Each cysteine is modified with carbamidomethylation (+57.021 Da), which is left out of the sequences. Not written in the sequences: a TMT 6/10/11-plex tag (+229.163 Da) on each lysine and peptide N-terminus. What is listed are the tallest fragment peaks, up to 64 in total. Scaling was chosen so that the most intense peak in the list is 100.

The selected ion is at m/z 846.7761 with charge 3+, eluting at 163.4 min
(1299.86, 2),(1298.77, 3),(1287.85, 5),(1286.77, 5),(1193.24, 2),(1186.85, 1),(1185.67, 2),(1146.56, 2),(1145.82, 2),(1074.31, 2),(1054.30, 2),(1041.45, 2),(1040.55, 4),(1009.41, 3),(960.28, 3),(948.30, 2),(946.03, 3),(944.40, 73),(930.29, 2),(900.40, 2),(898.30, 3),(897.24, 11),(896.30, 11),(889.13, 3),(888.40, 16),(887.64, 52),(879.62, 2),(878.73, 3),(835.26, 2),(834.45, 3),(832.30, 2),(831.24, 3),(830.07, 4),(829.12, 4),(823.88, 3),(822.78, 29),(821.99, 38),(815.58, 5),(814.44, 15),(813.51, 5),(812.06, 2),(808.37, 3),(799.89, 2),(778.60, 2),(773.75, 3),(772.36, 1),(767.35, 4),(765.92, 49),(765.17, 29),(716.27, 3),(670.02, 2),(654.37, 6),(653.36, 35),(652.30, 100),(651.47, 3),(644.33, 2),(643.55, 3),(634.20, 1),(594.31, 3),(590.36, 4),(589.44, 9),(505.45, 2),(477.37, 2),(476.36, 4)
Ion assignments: 652.30 y5, 944.40 b15^2, 887.64 b14^2, 821.99 b13^2, 653.36 y5 isotope, 765.17 y6, 814.44 b6 or y13^2, 896.30 y7, 589.44 b3, 1286.77 b10, 1040.55 b8, 476.36 b2, 590.36 b3 isotope, 1009.41 y8, 1041.45 b8 isotope, 477.37 b2 isotope
Best hit: FVLPGAPEFVNEIMIPCGRY (confidence 99%)
Monoisotopic mass: 2537.3014 Da
Precursor error: +2.0 ppm
Share of listed intensity explained: 63%
Bond coverage: 8 of 19
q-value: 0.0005
Protein: Pyruvate:ferredoxin oxidoreductase (PAPYR_5359, A0ABQ8UHW7)
Protein positions: 629-648
Taxon: Paratrimastix pyriformis
Peptide ends: one end was not made by the enzyme

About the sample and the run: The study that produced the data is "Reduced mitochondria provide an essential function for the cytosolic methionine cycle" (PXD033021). Origin (species): Paratrimastix pyriformis. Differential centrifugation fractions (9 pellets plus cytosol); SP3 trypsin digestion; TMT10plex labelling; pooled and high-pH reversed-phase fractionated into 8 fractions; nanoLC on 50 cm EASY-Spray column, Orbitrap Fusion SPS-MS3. Conditions of this sample: material: cells; tmt channels: differential centrifugation subcellular fractions (LOPIT). Proteolytic enzyme: trypsin. The peptide ions were fragmented by CID; the mass spectrometer was Orbitrap Fusion. Fragment m/z values are accurate only to about 0.5.